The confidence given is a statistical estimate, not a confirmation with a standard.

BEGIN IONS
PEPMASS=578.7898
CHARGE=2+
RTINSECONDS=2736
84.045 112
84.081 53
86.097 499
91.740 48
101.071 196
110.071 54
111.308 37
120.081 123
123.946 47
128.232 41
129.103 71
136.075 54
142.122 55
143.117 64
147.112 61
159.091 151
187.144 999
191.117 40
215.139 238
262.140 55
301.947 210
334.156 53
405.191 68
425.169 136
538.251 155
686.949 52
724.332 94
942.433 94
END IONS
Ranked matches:
  TIAFWLM[Dioxidation]DK: 0.90
Monoisotopic mass: 1155.5634 Da
Mass error: +1.4 ppm
Cleavages seen: 6 of 8
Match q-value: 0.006
Neutral mass: 1155.565 Da
Ions assigned: 187.144 -> a2 | 86.097 -> imm L/I | 215.139 -> b2 | 538.251 -> y4 | 159.091 -> imm W | 425.169 -> y3 | 120.081 -> imm F | 942.433 -> y7 | 724.332 -> y5 | 129.103 -> y1-H2O | 405.191 -> int AFW | 147.112 -> y1 | 262.140 -> y2 | 84.081 -> imm K-NH3 | 334.156 -> int FW

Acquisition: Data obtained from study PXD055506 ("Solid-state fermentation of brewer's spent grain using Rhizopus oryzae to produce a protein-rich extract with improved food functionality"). Organisms in this study: Hordeum vulgare and Rhizopus arrhizus. Sample details: treatment: solid-state fermentation with Rhizopus oryzae. enzyme=trypsin. Acquisition: HCD on Q Exactive HF.